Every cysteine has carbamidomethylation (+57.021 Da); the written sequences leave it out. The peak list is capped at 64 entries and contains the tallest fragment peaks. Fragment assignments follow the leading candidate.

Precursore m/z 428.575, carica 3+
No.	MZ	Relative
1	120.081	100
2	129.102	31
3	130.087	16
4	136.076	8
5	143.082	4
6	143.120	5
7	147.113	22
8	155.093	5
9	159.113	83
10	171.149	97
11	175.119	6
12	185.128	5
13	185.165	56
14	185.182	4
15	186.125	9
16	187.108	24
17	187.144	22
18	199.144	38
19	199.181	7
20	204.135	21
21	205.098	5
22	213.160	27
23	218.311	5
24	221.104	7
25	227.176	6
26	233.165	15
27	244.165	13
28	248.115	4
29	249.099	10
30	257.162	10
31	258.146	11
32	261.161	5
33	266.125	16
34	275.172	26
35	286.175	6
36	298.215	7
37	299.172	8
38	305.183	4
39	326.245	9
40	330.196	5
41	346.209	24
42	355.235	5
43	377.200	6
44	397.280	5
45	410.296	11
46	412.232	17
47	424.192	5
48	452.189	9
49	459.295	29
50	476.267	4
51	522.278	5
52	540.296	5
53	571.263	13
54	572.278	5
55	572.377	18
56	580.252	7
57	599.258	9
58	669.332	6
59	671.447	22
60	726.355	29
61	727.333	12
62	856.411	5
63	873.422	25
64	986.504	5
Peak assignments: {"147.113": "y1 +K", "275.172": "y2 +Q", "412.232": "y3 +H", "540.296": "y4 +Q", "669.332": "y5 +E", "726.355": "y6 +G", "873.422": "y7 +F", "986.504": "y8 +L", "199.144": "b2 +VV", "298.215": "b3 +V", "129.102": "y1-H2O", "130.087": "y1-NH3", "257.162": "y2-H2O", "258.146": "y2-NH3", "522.278": "y4-H2O", "171.149": "a2", "452.189": "GEQH internal", "120.081": "F immonium"}
Peptide: VVVLFGEQHQK
Estimated probability: 0.99
Elemental formula: C59H94N16O16; Bonds covered: 9 of 10; Protein match: Nitroreductase domain-containing protein (PMI0048, B4F2Y4); Location: 51-61; Protein's organism: Proteus mirabilis; Neutral mass: 1282.703 Da; Residues whose order the peaks leave open: none
Further peaks fit a co-eluting peptide: SVVILAAGK/2 at m/z 429.28, with b2 187.108, y2 204.135, b3 286.175, y4 346.209, y5 459.295, y6 572.377, y7 671.447

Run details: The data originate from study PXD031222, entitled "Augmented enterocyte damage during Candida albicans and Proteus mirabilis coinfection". Organisms in this study: Candida albicans and Proteus mirabilis HI4320. Experimental condition: strain: HI4320; medium: KBM cell culture medium; treatment: none (unconditioned medium); time: 5 h. Protease used: trypsin. The peptides were measured on Q Exactive HF.